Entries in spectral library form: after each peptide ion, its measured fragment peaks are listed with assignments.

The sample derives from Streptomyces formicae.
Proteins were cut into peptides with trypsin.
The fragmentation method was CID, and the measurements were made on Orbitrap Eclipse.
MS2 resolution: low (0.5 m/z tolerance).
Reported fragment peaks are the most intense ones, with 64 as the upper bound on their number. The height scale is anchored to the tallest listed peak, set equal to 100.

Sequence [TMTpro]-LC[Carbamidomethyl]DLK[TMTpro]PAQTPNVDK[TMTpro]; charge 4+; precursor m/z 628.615
297.16	3	?
374.71	7	?
388.27	3	?
438.74	30	y5(2+)
439.30	12	?
451.34	11	y1
489.34	4	?
540.17	7	?
546.12	27	?
546.69	4	?
548.85	5	?
555.25	3	?
566.34	20	y2
567.43	4	y2 iso1
568.48	9	?
569.35	5	?
572.47	5	?
576.33	4	?
576.83	3	?
579.66	5	?
580.40	4	?
584.42	16	?
588.39	9	?
589.05	6	y8(2+)
593.61	13	?
594.13	7	?
602.46	65	?
603.18	4	?
607.39	3	?
610.72	8	?
611.34	6	?
613.37	4	?
614.52	3	?
615.68	3	?
616.12	3	?
619.47	7	?
620.14	100	b5(2+)
637.37	8	y9(2+)
637.95	7	?
638.40	3	?
643.51	4	?
643.92	3	?
649.58	32	?
650.31	6	?
665.45	5	?
677.43	3	?
703.86	4	?
708.45	3	?
767.94	7	b8(2+)
768.40	6	?
779.56	3	y4
818.46	27	b9(2+)
818.97	20	?
819.55	10	?
876.52	11	y5
877.47	5	y5 iso1
881.92	3	?
882.38	9	?
882.93	9	?
1096.44	7	?
1099.55	5	?
1100.58	4	?
1101.60	4	?
1102.46	4	?
Certainty: high, 99%

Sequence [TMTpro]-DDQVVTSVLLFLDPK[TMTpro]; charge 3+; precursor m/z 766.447
448.26	1	?
451.36	5	y1
462.24	1	?
489.33	1	?
507.27	3	a2
547.43	4	?
548.41	68	y2
549.39	8	y2 iso1
565.81	14	b8-H2O(2+)
566.45	5	?
575.03	10	b8(2+)
579.32	6	?
602.27	2	?
602.62	2	?
631.35	46	b9(2+)
631.92	9	?
632.47	2	?
635.85	8	?
653.35	3	?
661.43	2	?
662.44	2	?
663.44	29	y3
664.44	5	y3 iso1
674.45	3	?
687.33	5	?
688.09	100	b10(2+)
689.41	1	?
692.33	8	?
705.85	3	?
711.31	2	?
711.69	1	?
717.34	1	?
730.36	1	?
730.87	1	?
731.28	1	?
731.68	2	?
733.42	2	?
734.38	4	?
748.31	4	?
748.66	3	?
748.96	2	?
749.36	3	?
776.48	7	y4
777.47	2	y4 iso1
802.41	2	?
813.04	3	?
817.51	2	?
818.03	35	y12(2+) or b12(2+)
818.58	26	?
861.51	5	b5
862.55	3	?
875.45	3	b13(2+)
875.94	2	?
889.52	1	?
915.51	4	?
919.05	1	?
923.67	9	y5
924.55	3	y5 iso1
962.55	2	?
1028.55	2	?
1036.54	1	?
1148.63	4	b8
1149.66	3	?
1261.73	4	b9
Certainty: high, 99%